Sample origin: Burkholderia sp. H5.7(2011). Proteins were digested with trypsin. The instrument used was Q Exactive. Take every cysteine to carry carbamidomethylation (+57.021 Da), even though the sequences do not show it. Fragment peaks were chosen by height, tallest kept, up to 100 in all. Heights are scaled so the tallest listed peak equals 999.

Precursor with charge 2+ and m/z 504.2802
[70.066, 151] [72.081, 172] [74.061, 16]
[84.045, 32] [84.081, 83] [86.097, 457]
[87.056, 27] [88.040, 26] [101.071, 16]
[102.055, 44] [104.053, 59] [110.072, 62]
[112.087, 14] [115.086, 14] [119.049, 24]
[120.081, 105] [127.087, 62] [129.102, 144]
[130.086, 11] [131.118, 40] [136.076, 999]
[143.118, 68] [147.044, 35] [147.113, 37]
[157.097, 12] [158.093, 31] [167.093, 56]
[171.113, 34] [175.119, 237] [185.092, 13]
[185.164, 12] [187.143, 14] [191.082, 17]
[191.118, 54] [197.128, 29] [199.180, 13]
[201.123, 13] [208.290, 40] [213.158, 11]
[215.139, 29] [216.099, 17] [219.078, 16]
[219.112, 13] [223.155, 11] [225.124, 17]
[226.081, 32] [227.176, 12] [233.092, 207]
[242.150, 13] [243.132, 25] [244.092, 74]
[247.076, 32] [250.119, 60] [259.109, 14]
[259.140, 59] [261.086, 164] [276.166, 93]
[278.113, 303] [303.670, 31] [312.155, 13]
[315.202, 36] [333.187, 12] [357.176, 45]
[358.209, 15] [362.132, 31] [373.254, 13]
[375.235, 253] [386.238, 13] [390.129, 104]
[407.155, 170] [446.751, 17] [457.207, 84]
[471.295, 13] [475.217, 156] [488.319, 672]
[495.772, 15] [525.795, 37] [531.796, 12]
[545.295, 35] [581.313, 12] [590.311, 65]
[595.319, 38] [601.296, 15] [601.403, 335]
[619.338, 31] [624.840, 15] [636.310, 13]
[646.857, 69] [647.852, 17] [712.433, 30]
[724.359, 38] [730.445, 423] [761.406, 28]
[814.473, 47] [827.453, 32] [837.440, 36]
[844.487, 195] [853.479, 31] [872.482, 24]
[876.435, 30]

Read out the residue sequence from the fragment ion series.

A precursor at m/z 504.2802 with charge 2+ means a neutral mass of 1006.546 Da.

y ions in order from the C-terminus, measured from water plus a proton (19.018):
y1 175.119: +156.101 = R
y2 276.166: +101.047 = T
y3 375.235: +99.069 = V
y4 488.319: +113.084 = L/I
y5 601.403: +113.084 = L/I
y6 730.445: +129.042 = E
y7 844.487: +114.042 = N
How far from the last y ion to MH+? 163.07 = Y

b ions: N-terminus first, starting mass one proton (1.007):
b2 278.113: +277.106 = a mass that would fit N + Y
b3 407.155: +129.042 = E

Calculated mass 1006.545 Da; matched peptide YNEIIVTR. Note that the steps do not separate L from I.

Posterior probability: 99%
Matched peaks: {"immonium V": 72.081, "immonium T": 74.061, "immonium E-H2O": 84.045, "immonium L/I": 86.097, "immonium N": 87.056, "immonium E": 102.055, "immonium R-NH3": 112.087, "immonium Y": 136.076, "y1-NH3": 158.093, "y1": 175.119, "internal-IV-CO": 185.164, "internal-II-CO": 199.180, "internal-VT": 201.123, "internal-IV": 213.158, "internal-EI-CO": 215.139, "internal-NE-CO": 216.099, "internal-EI-H2O": 225.124, "internal-NE-H2O": 226.081, "internal-II": 227.176, "internal-EI": 243.132, "internal-NE": 244.092, "a2": 250.119, "y2-NH3": 259.140, "b2-NH3": 261.086, "y2": 276.166, "b2": 278.113, "internal-NEI": 357.176, "y3-NH3": 358.209, "y3": 375.235, "b3-NH3": 390.129, "b3": 407.155, "y4-NH3": 471.295, "y4": 488.319, "y5": 601.403, "y6-H2O": 712.433, "y6": 730.445, "y7": 844.487}